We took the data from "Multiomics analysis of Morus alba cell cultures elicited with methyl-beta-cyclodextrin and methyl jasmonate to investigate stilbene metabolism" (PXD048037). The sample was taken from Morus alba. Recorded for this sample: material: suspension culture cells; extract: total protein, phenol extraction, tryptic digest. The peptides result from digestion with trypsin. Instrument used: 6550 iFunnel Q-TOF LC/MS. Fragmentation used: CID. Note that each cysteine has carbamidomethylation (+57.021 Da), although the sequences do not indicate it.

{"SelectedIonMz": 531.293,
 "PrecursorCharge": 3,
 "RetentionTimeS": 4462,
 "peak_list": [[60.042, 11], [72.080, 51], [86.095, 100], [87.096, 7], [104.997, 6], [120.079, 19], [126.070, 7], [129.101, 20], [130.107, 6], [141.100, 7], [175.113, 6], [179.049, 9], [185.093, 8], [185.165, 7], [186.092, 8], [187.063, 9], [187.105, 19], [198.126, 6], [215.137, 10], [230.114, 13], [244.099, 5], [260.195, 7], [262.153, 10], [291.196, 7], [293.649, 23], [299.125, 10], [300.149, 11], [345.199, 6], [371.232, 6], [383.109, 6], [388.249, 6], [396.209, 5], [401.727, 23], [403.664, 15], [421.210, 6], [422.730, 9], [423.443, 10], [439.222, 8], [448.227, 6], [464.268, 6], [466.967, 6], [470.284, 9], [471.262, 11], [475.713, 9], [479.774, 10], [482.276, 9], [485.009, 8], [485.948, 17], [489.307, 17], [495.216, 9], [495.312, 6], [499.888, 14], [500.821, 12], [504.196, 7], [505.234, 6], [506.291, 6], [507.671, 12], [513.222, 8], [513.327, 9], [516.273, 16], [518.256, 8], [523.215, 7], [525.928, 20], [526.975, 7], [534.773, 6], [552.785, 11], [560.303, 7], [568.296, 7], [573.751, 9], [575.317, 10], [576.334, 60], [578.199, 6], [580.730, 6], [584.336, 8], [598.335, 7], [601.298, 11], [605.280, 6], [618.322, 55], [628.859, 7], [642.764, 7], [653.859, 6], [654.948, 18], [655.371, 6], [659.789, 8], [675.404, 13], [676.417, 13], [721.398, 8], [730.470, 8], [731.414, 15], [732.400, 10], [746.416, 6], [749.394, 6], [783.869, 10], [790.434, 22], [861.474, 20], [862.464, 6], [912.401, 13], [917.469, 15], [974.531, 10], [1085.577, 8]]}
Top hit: (carb)-KGELFLADVSTQLK, unlikely, 35%; K(carb)GELFLADVSTQLK, unlikely, 25%
The site of the modification is ambiguous.
Neutral mass: 1590.857 Da
Ions assigned for the first candidate:
ion	m/z
immonium V	72.08
immonium L/I	86.10
immonium F	120.08
y1-H2O	129.10
y2	260.20
y3-NH3	371.23
y3	388.25
b7++	401.73
y8-NH3++	422.73
b4	471.26
y4	489.31
y5	576.33
b5-NH3	601.30
b5	618.32
y6	675.40
b6	731.41
y7	790.43
y8	861.47
b8	917.47
b10-H2O	1085.58